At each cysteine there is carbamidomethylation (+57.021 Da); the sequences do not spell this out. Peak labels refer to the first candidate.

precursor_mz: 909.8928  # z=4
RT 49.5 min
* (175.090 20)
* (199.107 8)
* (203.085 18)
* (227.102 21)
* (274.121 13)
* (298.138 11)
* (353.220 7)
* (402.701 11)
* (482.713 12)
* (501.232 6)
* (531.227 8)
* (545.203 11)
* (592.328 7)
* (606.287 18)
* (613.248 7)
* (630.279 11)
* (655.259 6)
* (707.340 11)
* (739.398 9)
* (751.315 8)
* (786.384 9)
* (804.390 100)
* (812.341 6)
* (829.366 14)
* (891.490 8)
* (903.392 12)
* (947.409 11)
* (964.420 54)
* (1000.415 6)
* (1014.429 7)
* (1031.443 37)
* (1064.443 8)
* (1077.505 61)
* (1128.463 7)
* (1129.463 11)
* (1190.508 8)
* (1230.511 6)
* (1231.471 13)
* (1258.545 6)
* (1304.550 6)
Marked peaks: [(175.09, "a2"), (199.11, "int(PT)"), (203.09, "b2"), (227.10, "int(PE)"), (274.12, "b3"), (298.14, "int(PEA)"), (402.70, "y7++"), (482.71, "y8++"), (501.23, "int(QEKD)"), (531.23, "b5"), (545.20, "int(PTGCE)"), (606.29, "y5"), (707.34, "y6"), (786.38, "y7-H2O"), (804.39, "y7"), (903.39, "b8"), (947.41, "y8-NH3"), (964.42, "y8"), (1014.43, "b9-NH3"), (1031.44, "b9"), (1064.44, "b20++"), (1077.51, "y9"), (1128.46, "b21++"), (1230.51, "b23++")]
Top hit: AMAQEKDEQPEAGGCTHASEQM[+15.9949]GVLCPTGCELK at M+1 (0.85)
Mods: oxidation on M22
Calculated mass: 3634.5466 Da
Intensity explained: 78%
Bonds covered: 13 of 32
Neutral mass: 3635.542 Da (M+1 peak)
Stretches of unproven order: A1-M2, Q4-E5, K6-E8, P10-E20, M22-G23, G29-K33

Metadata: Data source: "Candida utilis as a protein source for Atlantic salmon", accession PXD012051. Organism: Salmo salar. Sample conditions: material: blood plasma. Proteolytic enzyme: trypsin. Data were collected on Q Exactive.